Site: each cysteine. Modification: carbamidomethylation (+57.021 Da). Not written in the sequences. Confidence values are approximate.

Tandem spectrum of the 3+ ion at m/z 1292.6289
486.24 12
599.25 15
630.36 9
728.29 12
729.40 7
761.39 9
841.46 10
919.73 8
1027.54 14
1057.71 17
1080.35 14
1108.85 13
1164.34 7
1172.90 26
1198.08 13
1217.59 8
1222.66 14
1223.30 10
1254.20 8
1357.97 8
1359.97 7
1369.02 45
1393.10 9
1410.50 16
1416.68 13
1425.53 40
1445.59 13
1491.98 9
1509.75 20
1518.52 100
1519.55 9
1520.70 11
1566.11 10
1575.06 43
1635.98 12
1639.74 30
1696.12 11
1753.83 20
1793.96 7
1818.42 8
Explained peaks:
y5 630.36
y9 1057.71
y12 +GKD 1357.97
y13 +Y 1520.70
y13++ 761.39
y14 +D 1635.98
y16++ +SD 919.73
y19++ +HLA 1080.35
y20++ +G 1108.85
y22++ +VE 1222.66
y24++ +YE 1369.02
y25++ +L 1425.53
y26++ +W 1518.52
y27++ +L 1575.06
y28++ +E 1639.74
y29++ +I 1696.12
y30++ +D 1753.83
b4 486.24
b5 +I 599.25
b6 +E 728.29
b7 +L 841.46
b8 +W 1027.54
b24++ 1410.50
y21-H2O++ 1164.34
y24-H2O++ 1359.97
y10 or y21++ 1172.90
y25-H2O++ or y25-NH3++ 1416.68
y27-H2O++ or b27-NH3++ 1566.11
Best match: (fo)-NVEDIELWLYEVEGHLASDDYGKDLTNVQNLQK
Match probability: 90%
Calculated mass: 3874.8537 Da; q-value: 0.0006

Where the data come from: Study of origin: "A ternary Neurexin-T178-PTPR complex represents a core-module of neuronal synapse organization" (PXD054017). Species listed for the study: Mus musculus and Rattus norvegicus. Proteins were digested with trypsin. Fragment m/z values are accurate only to about 0.5.